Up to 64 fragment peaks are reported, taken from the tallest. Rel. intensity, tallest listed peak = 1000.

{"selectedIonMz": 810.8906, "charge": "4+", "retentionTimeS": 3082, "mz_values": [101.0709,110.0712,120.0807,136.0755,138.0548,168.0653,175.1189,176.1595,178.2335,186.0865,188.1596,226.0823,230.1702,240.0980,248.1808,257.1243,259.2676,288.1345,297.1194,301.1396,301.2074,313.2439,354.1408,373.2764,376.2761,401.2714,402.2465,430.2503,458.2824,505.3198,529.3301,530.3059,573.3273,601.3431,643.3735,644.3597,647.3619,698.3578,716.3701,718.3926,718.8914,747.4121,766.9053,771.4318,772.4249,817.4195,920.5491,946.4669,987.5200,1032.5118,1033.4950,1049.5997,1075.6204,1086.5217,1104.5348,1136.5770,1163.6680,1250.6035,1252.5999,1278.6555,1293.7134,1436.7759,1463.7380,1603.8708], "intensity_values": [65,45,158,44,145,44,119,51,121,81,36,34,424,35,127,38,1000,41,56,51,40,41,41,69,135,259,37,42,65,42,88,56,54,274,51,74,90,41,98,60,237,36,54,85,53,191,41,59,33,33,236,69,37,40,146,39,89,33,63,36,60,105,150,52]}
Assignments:
101.0709,imm. Q
120.0807,imm. F
175.1189,y1
230.1702,intact tag
257.1243,internal AGQ
402.2465,y3
458.2824,b1
530.3059,y4
601.3431,y5
698.3578,y6-H2O
716.3701,y6
817.4195,y7
946.4669,y8
1033.4950,y9
1086.5217,y10-H2O
1104.5348,y10
Peptide: (tmt)-K(succ)QNQQSAAGQGQFGTEFASETDAQQVR (toss-up)
Measured neutral mass: 3239.533 Da

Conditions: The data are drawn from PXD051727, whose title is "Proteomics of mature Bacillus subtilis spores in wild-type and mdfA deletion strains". The sample under study is from Bacillus subtilis PY79. The sample: strain: PY79; material: mature spores; extract: high pH reversed-phase peptide fraction; fraction: 2. Digest: trypsin. Instrument for these spectra: Orbitrap Fusion.